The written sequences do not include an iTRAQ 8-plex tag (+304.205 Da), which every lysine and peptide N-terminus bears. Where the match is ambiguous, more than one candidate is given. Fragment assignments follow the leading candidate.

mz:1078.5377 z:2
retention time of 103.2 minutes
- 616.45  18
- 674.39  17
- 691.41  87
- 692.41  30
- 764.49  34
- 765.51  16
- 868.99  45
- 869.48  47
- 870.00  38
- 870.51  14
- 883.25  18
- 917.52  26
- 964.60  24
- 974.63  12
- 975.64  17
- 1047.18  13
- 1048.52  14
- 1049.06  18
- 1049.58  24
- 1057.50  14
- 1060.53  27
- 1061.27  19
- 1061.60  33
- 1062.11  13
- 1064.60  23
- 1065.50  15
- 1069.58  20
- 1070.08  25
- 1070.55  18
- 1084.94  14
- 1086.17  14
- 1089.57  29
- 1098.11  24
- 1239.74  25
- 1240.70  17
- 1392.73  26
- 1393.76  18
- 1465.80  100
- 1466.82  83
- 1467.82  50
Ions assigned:
ion	m/z
y12	1465.80
b3	691.41
y12 13C	1466.82
y14 2+	868.99
y6	764.49
b3 13C	692.41
b9	1392.73
b5	917.52
y10	1239.74
p-H2O 2+	1069.58
y5-NH3	616.45
b9 13C	1393.76
y10 13C	1240.70
b3-NH3	674.39
y6 13C	765.51
Putative peptide: DRDPEAQFEMPYVVR
Reliability: fairly confident
Modifications: only the fixed ones; Precursor error: -3.1 ppm; Intensity explained: 50%; Species: Rattus norvegicus; Residues whose order the peaks leave open: R2-D3, P4-E5, A6-E9, M10-R15

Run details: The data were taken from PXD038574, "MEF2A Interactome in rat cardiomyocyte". Species: Rattus norvegicus. Affinity purification of Flag-tagged MEF2A from primary neonatal rat cardiomyocytes was used to define the MEF2A interactome. Recorded for this sample: strain: Sprague Dawley; material: primary neonatal cardiomyocytes; treatment: anti-Flag immunoprecipitation; medium: DMEM/F12 with 10% fetal bovine serum; mixed conditions: 3 Flag-MEF2A transfected and 3 non-transfected control IPs. Proteolysis was carried out with trypsin. Fragmentation by CID; spectra measured on Orbitrap Fusion. Fragment masses are of low resolution, good to about 0.5 m/z.